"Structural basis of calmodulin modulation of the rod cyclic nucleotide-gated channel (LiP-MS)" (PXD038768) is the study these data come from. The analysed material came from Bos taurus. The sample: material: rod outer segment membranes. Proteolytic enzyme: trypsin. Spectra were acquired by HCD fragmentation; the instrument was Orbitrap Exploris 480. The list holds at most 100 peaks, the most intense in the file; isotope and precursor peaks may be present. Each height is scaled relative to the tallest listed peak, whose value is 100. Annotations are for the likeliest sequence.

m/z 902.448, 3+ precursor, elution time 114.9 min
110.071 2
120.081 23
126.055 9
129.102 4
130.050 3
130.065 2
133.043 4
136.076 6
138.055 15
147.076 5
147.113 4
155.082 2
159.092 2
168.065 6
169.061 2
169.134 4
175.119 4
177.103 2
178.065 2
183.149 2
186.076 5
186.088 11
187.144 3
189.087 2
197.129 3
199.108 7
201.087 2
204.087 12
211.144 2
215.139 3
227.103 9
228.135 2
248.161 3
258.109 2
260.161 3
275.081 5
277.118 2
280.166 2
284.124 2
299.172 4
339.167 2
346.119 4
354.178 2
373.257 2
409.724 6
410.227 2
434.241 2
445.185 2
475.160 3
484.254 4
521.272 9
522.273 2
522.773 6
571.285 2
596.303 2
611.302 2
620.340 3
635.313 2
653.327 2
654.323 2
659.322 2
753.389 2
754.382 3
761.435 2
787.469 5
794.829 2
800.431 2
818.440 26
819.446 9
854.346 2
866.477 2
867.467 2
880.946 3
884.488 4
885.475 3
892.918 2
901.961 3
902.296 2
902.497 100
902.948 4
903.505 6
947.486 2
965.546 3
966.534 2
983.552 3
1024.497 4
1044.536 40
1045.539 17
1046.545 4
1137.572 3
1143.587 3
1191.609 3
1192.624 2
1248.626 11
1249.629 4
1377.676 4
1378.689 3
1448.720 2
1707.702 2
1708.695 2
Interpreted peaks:
m/z 120.08: immonium F
m/z 129.10: y1-H2O
m/z 133.04: immonium C(cam)
m/z 147.11: y1
m/z 159.09: immonium W
m/z 169.06: b2-NH3
m/z 186.09: b2
m/z 187.14: internal TL-CO
m/z 197.13: internal TL-H2O
m/z 199.11: internal PT
m/z 201.09: internal AE
m/z 215.14: internal TL
m/z 227.10: internal PE
m/z 228.14: internal NL
m/z 248.16: y2
m/z 258.11: internal AEG
m/z 275.08: internal C[Carbamidomethyl]N
m/z 299.17: b3
m/z 339.17: b4-NH3
m/z 346.12: internal C[Carbamidomethyl]NA
m/z 409.72: y7++
m/z 410.23: y7++ iso1
m/z 434.24: y3
m/z 445.19: internal VC[Carbamidomethyl]NA
m/z 475.16: internal C[Carbamidomethyl]NAE
m/z 484.25: b5
m/z 521.27: y4
m/z 522.27: y4 iso1
m/z 522.77: y9++
m/z 571.29: b6
m/z 596.30: y10++
m/z 611.30: internal PEPTVS
m/z 620.34: y5
m/z 653.33: b7-NH3
m/z 753.39: b8-H2O
m/z 754.38: b8-NH3
m/z 800.43: y7-H2O
m/z 818.44: y7
m/z 819.45: y7 iso1
m/z 866.48: b9-H2O
m/z 867.47: b9-NH3
m/z 884.49: b9
m/z 947.49: y8
m/z 965.55: b10-H2O
m/z 966.53: b10-NH3
m/z 983.55: b10
m/z 1044.54: y9
m/z 1045.54: y9 iso1
m/z 1046.55: y9 iso2
m/z 1143.59: b11
m/z 1191.61: y10
m/z 1248.63: y11
m/z 1249.63: y11 iso1
m/z 1377.68: y12
m/z 1378.69: y12 iso1
m/z 1448.72: y13
Interpretation: ANLGQSVTLVC[Carbamidomethyl]NAEGFPEPTVSWTK
Match probability: 99%
Close rivals: n/a
Explained intensity: 54% | Backbone bonds with an ion: 19 of 24 | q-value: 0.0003 | Species: Bos taurus | Precursor neutral mass: 2704.322 Da | Peptide ends: one end was not made by the enzyme | Residues whose order the peaks leave open: A1-N2, G4-Q5, V7-L9, P19-T20